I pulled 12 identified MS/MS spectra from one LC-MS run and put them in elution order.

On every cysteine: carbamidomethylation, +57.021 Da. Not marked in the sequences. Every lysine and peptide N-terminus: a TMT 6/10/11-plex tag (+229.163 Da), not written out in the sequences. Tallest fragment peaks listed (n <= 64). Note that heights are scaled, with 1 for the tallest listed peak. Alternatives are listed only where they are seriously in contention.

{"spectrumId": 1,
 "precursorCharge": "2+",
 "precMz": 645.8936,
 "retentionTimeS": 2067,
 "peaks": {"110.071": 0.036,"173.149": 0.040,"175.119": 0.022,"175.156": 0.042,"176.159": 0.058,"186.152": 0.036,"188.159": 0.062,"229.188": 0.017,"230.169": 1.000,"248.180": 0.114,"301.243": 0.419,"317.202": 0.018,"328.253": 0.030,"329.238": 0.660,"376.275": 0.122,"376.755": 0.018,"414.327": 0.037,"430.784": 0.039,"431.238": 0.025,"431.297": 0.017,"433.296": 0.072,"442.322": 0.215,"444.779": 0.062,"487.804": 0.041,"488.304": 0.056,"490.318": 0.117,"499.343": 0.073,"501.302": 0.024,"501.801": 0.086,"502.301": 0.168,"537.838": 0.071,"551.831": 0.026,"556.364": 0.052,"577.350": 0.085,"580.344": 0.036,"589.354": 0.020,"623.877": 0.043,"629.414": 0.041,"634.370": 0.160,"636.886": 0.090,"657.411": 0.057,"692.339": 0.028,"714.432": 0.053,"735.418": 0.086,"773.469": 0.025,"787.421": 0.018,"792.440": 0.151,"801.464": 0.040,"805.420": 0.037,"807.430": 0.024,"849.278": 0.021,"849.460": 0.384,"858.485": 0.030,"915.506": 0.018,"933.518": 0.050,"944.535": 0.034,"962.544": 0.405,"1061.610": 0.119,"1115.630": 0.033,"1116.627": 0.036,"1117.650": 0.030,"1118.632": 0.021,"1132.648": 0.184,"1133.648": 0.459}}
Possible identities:
- VLGGTGSGGK (prob. 99%)
Annotated peaks: 230.169 intact tag, 301.243 a1, 329.238 b1, 376.275 y1, 414.327 a2, 433.296 y2, 442.322 b2, 490.318 y3, 499.343 b3, 556.364 b4, 577.350 y4, 629.414 a5, 634.370 y5, 636.886 precursor-H2O 2+, 657.411 b5, 714.432 b6, 735.418 y6, 773.469 a7, 792.440 y7, 801.464 b7, 849.460 y8, 858.485 b8, 915.506 b9, 944.535 y9-H2O, 962.544 y9

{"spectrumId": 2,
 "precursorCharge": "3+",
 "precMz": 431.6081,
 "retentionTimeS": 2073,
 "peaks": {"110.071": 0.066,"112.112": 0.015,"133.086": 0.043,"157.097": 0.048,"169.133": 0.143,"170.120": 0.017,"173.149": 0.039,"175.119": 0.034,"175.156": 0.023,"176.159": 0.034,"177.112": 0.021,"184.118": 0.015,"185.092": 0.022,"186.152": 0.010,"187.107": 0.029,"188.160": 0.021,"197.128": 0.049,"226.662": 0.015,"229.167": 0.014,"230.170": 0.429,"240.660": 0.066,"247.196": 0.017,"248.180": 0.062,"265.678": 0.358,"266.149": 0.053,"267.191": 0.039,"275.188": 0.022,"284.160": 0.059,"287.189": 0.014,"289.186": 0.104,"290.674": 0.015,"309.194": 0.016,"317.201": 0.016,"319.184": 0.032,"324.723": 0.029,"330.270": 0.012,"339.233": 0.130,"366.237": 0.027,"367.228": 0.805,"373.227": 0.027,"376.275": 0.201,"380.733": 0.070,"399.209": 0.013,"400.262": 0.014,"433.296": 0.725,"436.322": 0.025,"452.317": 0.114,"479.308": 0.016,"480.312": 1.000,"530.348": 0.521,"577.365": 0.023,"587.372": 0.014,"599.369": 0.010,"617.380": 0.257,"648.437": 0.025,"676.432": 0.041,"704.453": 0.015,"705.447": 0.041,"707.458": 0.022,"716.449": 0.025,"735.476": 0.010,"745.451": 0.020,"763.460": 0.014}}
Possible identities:
- HLPVSPGK (prob. 99%)
Annotated peaks: 110.071 immonium H, 157.097 SP-CO internal, 169.133 PV-CO internal, 184.118 b1 2+, 185.092 SP internal, 187.107 VS internal, 197.128 PV internal, 230.170 intact tag, 240.660 b2 2+, 265.678 y3 2+, 266.149 PVS-H2O internal, 284.160 PVS internal, 289.186 b3 2+, 309.194 y4 2+, 339.233 a1, 367.228 b1, 373.227 b5-H2O 2+, 376.275 y1, 433.296 y2, 452.317 a2, 480.312 b2, 530.348 y3, 577.365 b3, 599.369 y4-H2O, 617.380 y4, 648.437 a4, 676.432 b4, 716.449 y5, 745.451 b5-H2O, 763.460 b5

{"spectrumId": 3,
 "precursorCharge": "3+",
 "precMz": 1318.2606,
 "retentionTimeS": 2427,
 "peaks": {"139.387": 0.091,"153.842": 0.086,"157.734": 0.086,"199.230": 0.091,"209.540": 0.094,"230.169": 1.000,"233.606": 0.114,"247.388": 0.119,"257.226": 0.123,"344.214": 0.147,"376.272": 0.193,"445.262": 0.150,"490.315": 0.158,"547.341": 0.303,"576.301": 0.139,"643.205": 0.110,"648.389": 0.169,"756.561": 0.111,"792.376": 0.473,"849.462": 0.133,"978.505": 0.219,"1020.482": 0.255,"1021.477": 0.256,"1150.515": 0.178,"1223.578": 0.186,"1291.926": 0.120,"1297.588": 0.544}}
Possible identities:
- GGTMTDLDEQDDESM[+15.9949]ETTGKDEDENSTGNK (prob. 90%)
Annotated peaks: 230.169 intact tag, 344.214 b2, 376.272 y1, 445.262 b3, 490.315 y2, 547.341 y3, 576.301 b4, 648.389 y4, 792.376 b6, 849.462 y6, 978.505 y7, 1020.482 b8, 1021.477 b8 isotope, 1150.515 y17-NH3 2+, 1223.578 y18 2+

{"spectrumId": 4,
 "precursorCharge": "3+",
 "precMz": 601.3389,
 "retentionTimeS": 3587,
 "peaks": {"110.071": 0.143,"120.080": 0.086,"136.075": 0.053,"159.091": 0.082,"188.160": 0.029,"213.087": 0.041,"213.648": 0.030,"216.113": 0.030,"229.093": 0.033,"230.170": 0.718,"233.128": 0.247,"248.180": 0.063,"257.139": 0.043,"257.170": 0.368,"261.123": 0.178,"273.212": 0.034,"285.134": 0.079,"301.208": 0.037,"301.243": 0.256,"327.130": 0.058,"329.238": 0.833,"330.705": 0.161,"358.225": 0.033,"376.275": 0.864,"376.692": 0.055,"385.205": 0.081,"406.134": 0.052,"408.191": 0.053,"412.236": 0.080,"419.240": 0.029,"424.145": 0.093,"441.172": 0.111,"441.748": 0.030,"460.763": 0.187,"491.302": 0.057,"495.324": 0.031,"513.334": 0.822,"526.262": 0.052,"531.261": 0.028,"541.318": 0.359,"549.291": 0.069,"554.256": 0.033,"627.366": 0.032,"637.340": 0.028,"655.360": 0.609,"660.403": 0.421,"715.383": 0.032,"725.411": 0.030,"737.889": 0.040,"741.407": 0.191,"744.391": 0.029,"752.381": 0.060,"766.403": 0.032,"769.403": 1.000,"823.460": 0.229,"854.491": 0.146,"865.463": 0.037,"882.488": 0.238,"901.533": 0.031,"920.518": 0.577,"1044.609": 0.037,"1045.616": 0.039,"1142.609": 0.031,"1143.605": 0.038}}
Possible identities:
- VPDNNLPYFHK (prob. 99%)
Annotated peaks: 110.071 immonium H, 120.080 immonium F, 136.075 immonium Y, 213.087 PD internal, 229.093 NN internal, 230.170 intact tag, 233.128 PY-CO internal, 257.139 FH-CO internal, 257.170 y2 2+, 261.123 PY internal, 285.134 FH internal, 301.243 a1, 327.130 PDN internal, 329.238 b1, 330.705 y3 2+, 376.275 y1, 408.191 PYF internal, 412.236 y4 2+, 441.172 PDNN internal, 460.763 y5 2+, 495.324 y2-H2O, 513.334 y2, 541.318 b3, 554.256 PDNNL internal, 627.366 a4, 655.360 b4, 660.403 y3, 741.407 a5, 752.381 b5-NH3, 769.403 b5, 823.460 y4, 854.491 a6, 865.463 b6-NH3, 882.488 b6, 920.518 y5, 1142.609 b8, 1143.605 b8 isotope

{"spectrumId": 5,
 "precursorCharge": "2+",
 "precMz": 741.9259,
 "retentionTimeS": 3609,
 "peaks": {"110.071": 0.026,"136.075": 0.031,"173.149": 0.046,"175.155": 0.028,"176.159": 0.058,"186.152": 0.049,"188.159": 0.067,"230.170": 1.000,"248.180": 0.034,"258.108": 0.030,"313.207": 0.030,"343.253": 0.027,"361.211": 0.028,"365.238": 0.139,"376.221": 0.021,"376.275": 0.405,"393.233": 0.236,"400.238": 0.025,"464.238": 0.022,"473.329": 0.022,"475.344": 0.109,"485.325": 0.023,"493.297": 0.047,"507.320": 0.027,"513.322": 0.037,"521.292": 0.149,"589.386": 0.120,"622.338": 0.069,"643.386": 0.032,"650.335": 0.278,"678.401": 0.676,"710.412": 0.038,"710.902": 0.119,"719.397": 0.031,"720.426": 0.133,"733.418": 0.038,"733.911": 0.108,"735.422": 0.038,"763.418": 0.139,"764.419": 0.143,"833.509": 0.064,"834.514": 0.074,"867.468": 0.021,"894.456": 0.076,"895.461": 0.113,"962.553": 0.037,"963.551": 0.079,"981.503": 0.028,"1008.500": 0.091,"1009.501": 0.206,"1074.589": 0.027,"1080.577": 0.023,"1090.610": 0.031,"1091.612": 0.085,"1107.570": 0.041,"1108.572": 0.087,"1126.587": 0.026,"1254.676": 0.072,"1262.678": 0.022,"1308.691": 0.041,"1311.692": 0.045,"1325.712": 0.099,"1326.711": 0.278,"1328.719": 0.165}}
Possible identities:
- YQELMNVK (prob. 99%)
Annotated peaks: 136.075 immonium Y, 230.170 intact tag, 365.238 a1, 376.275 y1, 393.233 b1, 475.344 y2, 493.297 a2, 521.292 b2, 589.386 y3, 622.338 a3, 650.335 b3, 720.426 y4, 735.422 a4, 763.418 b4, 833.509 y5, 894.456 b5, 962.553 y6, 1008.500 b6, 1090.610 y7, 1107.570 b7

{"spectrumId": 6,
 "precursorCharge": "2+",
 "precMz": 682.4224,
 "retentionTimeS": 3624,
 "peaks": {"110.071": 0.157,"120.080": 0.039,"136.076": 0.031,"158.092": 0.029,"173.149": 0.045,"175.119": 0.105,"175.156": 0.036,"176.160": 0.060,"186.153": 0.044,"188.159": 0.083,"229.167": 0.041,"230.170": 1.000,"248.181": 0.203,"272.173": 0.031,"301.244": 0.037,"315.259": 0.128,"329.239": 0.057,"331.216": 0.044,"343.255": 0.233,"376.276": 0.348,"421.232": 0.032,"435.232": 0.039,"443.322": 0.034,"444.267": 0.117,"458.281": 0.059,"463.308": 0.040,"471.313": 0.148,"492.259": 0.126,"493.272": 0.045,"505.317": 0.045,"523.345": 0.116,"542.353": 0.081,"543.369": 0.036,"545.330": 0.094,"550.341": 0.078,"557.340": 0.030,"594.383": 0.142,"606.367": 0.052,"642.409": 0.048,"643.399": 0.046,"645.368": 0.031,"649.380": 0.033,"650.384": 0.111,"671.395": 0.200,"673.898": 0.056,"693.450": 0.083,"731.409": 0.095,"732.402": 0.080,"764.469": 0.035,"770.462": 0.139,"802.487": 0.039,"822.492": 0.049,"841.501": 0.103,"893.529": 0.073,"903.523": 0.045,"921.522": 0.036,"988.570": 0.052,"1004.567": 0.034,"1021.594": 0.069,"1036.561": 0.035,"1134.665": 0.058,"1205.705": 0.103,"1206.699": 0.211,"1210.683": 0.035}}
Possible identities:
- LQAEVAFK (prob. 99%)
Annotated peaks: 120.080 immonium F, 230.170 intact tag, 315.259 a1, 343.255 b1, 376.276 y1, 443.322 a2, 471.313 b2, 523.345 y2, 542.353 b3, 594.383 y3, 643.399 a4, 671.395 b4, 693.450 y4, 770.462 b5, 822.492 y5, 841.501 b6, 893.529 y6, 988.570 b7, 1004.567 y7-NH3, 1021.594 y7

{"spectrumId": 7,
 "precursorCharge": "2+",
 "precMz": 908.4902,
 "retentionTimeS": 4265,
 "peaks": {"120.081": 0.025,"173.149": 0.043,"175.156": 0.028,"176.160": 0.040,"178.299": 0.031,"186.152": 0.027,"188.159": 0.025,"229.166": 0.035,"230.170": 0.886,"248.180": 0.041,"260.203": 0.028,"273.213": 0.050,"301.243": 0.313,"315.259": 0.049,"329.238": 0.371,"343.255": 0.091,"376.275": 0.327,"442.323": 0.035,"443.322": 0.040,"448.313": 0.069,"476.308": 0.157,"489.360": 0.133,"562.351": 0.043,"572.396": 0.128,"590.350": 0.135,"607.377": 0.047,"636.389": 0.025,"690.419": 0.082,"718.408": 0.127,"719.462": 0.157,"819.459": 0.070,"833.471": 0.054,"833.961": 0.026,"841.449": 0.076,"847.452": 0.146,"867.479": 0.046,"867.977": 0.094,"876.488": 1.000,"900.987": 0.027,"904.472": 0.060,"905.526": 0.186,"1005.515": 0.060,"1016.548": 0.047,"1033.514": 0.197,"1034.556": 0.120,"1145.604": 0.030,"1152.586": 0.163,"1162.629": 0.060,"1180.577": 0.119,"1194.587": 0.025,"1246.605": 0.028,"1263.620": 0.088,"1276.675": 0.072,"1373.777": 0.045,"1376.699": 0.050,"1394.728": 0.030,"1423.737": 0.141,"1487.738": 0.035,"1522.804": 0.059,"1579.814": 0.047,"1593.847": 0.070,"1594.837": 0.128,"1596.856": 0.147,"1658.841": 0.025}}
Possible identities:
- VFNQEGEFM[+15.9949]LK (prob. 99%)
Annotated peaks: 120.081 immonium F, 230.170 intact tag, 301.243 a1, 329.238 b1, 376.275 y1, 448.313 a2, 476.308 b2, 489.360 y2, 562.351 a3, 572.396 y3-CH4SO, 590.350 b3, 636.389 y3, 718.408 b4, 719.462 y4-CH4SO, 819.459 a5, 847.452 b5, 876.488 precursor-CH4SO 2+, 904.472 b6, 905.526 y6-CH4SO, 1005.515 a7, 1033.514 b7, 1152.586 a8, 1162.629 y8-CH4SO, 1180.577 b8, 1263.620 b9-CH4SO, 1276.675 y9-CH4SO, 1376.699 b10-CH4SO, 1423.737 y10-CH4SO, 1487.738 y10

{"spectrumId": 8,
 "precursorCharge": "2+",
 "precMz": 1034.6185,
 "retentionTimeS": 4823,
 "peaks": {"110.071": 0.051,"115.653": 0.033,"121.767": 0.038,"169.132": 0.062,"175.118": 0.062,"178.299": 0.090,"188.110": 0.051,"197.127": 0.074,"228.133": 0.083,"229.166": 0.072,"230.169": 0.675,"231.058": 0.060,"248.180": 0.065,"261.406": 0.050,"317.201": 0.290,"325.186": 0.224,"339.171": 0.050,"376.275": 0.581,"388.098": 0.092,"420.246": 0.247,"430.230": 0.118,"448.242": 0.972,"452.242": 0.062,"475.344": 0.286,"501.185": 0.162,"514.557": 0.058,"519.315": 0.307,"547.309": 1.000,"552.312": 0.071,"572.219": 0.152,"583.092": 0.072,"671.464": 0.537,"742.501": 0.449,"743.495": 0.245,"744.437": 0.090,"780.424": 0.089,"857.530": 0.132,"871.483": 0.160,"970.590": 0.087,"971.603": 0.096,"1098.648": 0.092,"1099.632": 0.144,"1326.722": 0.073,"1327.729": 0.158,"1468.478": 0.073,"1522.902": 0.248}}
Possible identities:
- SMVPVQVQLDAPVVK (prob. 99%)
Annotated peaks: 169.132 VP-CO internal, 197.127 VP internal, 228.133 VQ internal, 230.169 intact tag, 317.201 b1, 325.186 PVQ internal, 376.275 y1, 420.246 a2, 430.230 b2-H2O, 448.242 b2, 475.344 y2, 519.315 a3, 547.309 b3, 552.312 PVQVQ internal, 671.464 y4, 742.501 y5, 857.530 y6, 871.483 b6, 1326.722 b10

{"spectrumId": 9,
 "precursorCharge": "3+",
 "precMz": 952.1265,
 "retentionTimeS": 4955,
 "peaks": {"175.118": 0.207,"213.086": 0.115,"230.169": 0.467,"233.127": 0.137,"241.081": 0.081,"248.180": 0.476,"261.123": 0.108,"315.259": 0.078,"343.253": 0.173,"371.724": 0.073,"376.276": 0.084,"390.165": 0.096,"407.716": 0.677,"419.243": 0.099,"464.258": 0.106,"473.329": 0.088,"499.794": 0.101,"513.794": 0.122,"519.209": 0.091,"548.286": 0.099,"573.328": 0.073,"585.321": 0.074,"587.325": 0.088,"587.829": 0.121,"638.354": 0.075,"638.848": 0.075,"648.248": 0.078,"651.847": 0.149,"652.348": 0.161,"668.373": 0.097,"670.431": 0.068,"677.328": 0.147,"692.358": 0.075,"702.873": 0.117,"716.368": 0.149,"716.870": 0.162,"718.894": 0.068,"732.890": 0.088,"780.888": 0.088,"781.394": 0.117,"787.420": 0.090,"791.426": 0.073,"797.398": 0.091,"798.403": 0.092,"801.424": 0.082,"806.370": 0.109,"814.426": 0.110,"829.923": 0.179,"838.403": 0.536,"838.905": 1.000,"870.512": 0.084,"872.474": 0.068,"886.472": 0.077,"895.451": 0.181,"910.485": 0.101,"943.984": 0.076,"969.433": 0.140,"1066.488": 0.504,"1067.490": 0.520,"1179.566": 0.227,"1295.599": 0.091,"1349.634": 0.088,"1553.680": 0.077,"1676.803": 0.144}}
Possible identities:
- SERPDLVFEEEDLPYEEEIMR (prob. 99%)
Annotated peaks: 175.118 y1, 230.169 intact tag, 390.165 PYE internal, 407.716 b5 2+, 419.243 y3, 464.258 b6 2+, 513.794 b7 2+, 519.209 PYEE internal, 548.286 y4, 585.321 b3-NH3, 587.325 b8 2+, 587.829 b8 2+ isotope, 648.248 PYEEE internal, 651.847 b9 2+, 652.348 b9 2+ isotope, 677.328 y5, 716.368 b10 2+, 716.870 b10 2+ isotope, 780.888 b11 2+, 781.394 b11 2+ isotope, 797.398 b5-NH3, 798.403 b5-NH3 isotope, 806.370 y6, 814.426 b5, 838.403 b12 2+, 838.905 b12 2+ isotope, 910.485 b6-NH3, 969.433 y7, 1066.488 y8, 1067.490 y8 isotope, 1179.566 y9

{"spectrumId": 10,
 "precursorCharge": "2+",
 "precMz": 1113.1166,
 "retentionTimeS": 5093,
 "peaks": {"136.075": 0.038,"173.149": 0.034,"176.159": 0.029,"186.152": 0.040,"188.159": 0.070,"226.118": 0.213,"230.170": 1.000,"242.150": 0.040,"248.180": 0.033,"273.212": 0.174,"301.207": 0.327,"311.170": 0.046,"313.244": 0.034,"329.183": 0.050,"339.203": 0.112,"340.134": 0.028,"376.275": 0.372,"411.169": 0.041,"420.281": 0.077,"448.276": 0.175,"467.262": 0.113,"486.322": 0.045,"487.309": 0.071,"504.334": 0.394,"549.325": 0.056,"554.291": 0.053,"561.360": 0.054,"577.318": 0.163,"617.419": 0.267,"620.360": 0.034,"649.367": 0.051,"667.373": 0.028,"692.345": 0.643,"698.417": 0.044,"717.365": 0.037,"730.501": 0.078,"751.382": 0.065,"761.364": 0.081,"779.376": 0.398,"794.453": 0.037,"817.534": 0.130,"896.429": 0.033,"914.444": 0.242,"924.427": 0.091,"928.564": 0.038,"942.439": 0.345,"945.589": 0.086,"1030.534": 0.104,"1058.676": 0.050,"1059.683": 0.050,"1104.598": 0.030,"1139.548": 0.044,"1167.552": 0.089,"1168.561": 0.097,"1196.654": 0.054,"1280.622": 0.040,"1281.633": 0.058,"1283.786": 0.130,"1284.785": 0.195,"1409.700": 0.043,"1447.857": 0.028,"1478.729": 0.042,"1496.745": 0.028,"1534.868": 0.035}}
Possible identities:
- AFEDSYPQLQSIIQK (prob. 99%)
Annotated peaks: 136.075 immonium Y, 226.118 PQ internal, 230.170 intact tag, 242.150 QL internal, 273.212 a1, 301.207 b1, 311.170 LQS-H2O internal, 329.183 LQS internal, 339.203 PQL internal, 376.275 y1, 420.281 a2, 448.276 b2, 467.262 PQLQ internal, 486.322 y2-H2O, 487.309 y2-NH3, 504.334 y2, 549.325 a3, 554.291 PQLQS internal, 577.318 b3, 617.419 y3, 667.373 PQLQSI internal, 692.345 b4, 730.501 y4, 751.382 a5, 761.364 b5-H2O, 779.376 b5, 817.534 y5, 914.444 a6, 924.427 b6-H2O, 928.564 y6-NH3, 942.439 b6, 945.589 y6, 1058.676 y7, 1059.683 y7 isotope, 1104.598 precursor-NH3 2+, 1167.552 b8, 1168.561 b8 isotope, 1283.786 y9, 1284.785 y9 isotope

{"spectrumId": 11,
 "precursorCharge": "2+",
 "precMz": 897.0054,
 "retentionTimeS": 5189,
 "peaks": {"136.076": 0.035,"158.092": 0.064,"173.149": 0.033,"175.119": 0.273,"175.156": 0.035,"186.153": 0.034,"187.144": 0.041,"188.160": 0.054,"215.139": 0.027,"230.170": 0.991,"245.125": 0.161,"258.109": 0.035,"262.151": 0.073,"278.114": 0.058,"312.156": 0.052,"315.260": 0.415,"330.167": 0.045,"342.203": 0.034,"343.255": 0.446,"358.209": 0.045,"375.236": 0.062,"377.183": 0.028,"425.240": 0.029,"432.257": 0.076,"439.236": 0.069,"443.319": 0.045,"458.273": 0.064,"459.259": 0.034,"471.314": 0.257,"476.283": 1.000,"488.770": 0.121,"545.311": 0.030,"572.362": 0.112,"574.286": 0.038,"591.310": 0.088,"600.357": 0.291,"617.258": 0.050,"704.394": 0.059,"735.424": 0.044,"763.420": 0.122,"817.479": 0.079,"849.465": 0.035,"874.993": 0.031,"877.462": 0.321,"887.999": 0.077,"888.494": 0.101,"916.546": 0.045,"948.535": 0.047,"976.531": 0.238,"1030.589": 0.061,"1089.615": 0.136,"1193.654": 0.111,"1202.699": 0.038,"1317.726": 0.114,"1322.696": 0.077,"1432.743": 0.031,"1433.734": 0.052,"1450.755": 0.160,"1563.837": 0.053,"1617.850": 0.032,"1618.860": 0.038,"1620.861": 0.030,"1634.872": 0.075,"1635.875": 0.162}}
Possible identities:
- IQEYNVLLDTLSR (prob. 99%)
Annotated peaks: 136.076 immonium Y, 158.092 y1-NH3, 175.119 y1, 187.144 TL-CO internal, 215.139 TL internal, 230.170 intact tag, 245.125 y2-NH3, 258.109 QE internal, 262.151 y2, 278.114 YN internal, 312.156 LDT-H2O internal, 315.260 a1, 330.167 LDT internal, 342.203 LLD internal, 343.255 b1, 358.209 y3-NH3, 375.236 y3, 377.183 YNV internal, 443.319 a2, 458.273 y4-H2O, 459.259 y4-NH3, 471.314 b2, 476.283 y4, 572.362 a3, 574.286 y5-NH3, 591.310 y5, 600.357 b3, 704.394 y6, 735.424 a4, 763.420 b4, 817.479 y7, 849.465 a5, 877.462 b5, 887.999 precursor-H2O 2+, 888.494 precursor-NH3 2+, 916.546 y8, 948.535 a6, 976.531 b6, 1030.589 y9, 1089.615 b7, 1193.654 y10, 1202.699 b8, 1317.726 b9, 1322.696 y11, 1432.743 y12-H2O, 1433.734 y12-NH3, 1450.755 y12

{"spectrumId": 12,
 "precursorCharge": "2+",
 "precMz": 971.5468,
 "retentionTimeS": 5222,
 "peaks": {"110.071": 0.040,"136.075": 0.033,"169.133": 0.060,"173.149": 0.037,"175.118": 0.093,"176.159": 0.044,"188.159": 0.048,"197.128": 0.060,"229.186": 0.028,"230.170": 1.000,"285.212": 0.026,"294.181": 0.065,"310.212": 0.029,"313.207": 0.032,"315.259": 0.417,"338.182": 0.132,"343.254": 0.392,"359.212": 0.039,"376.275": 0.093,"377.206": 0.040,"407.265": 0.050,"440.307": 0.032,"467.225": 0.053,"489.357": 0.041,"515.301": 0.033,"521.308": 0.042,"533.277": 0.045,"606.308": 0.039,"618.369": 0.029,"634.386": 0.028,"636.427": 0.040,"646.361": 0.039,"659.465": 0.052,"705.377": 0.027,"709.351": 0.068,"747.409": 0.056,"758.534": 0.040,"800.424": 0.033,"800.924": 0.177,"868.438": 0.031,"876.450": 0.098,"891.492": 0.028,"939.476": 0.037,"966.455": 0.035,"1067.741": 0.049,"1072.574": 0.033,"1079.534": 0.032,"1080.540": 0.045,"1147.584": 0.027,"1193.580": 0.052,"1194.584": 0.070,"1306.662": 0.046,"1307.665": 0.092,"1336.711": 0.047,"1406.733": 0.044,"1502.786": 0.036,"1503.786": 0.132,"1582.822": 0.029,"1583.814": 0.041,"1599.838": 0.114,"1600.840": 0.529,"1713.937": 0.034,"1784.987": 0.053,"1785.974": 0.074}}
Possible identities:
- LPPVLNLQELEEYR (prob. 99%)
Annotated peaks: 136.075 immonium Y, 175.118 y1, 230.170 intact tag, 294.181 PPV internal, 310.212 PVL internal, 315.259 a1, 338.182 y2, 343.254 b1, 407.265 PPVL internal, 440.307 b2, 467.225 y3, 521.308 PPVLN internal, 636.427 b4, 709.351 y5, 800.424 y13 2+, 966.455 y7, 1079.534 y8, 1193.580 y9, 1194.584 y9 isotope, 1306.662 y10, 1502.786 y12, 1582.822 y13-NH3, 1583.814 y13-NH3 isotope, 1599.838 y13
Apparently also in the isolation window: ESSLTEPVIVGLLK, 2+, precursor 972.10. Ions: 376.275 y1, 489.357 y2, 533.277 b3, 646.361 b4, 659.465 y4, 747.409 b5, 758.534 y5, 876.450 b6, 1067.741 y8, 1072.574 b8

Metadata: The study covers Homo sapiens and Mus musculus. The study identifies ubiquitination substrates of the E3 ligase TRIM2 with ubiquitin-specific proximity labelling and TMT proteomics in transfected HEK293-T cells, maps TMEM106B ubiquitination sites and interactors, and profiles the full proteome of wild type versus TRIM2/TRIM3 double knockout mouse stem cell-derived neurons. Sample details: method: TMT isobaric labelling, high pH reversed-phase fractionation, nanoLC-MS/MS DDA; fraction: fraction 3. The protease used was trypsin. Fragmentation by HCD.